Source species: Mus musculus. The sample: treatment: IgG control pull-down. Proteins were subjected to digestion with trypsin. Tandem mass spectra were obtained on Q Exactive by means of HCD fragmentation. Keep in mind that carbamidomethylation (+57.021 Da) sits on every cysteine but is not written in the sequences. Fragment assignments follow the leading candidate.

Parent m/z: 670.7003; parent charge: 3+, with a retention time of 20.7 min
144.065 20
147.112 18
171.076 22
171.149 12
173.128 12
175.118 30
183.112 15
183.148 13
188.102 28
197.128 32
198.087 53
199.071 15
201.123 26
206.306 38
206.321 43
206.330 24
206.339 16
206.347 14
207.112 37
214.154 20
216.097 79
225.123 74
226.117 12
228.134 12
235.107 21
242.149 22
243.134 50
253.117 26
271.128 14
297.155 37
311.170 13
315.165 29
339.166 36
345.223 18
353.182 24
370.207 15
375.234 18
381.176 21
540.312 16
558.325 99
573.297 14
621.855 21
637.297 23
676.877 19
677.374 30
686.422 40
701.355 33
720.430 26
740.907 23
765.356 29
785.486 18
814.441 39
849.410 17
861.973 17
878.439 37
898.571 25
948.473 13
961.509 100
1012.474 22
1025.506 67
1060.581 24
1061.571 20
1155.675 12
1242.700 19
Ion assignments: y1 +K 147.11 | y6 558.33 | y7 +K 686.42 | y8 +V 785.49 | y9 +L 898.57 | y12 +GAE 1155.68 | y13 +S 1242.70 | y13 2+ 621.86 | b2 +(ac)-EV 271.13 | y6-H2O 540.31 | y14-H2O 2+ 676.88 | y14-NH3 2+ 677.37 | y15-H2O 2+ 740.91 | y17-NH3 2+ 861.97 | b2-H2O 253.12 | b3-H2O 381.18 | a1 144.07 | a2 243.13 | int(SGA-H2O) 198.09 | int(SGA) 216.10 | int(PGA) 226.12 | int(GASV) 315.17 | int(QLQ) 370.21
Assignment: (ac)-EVQLQQSGAELVKPGASVK
Assignment confidence: high
Monoisotopic mass: 2009.0793 Da
Error: -0.1 ppm
Explained intensity: 37%
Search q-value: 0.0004
Order taken from the database: E1-V2, Q3-Q6, G8-E10, P14-V18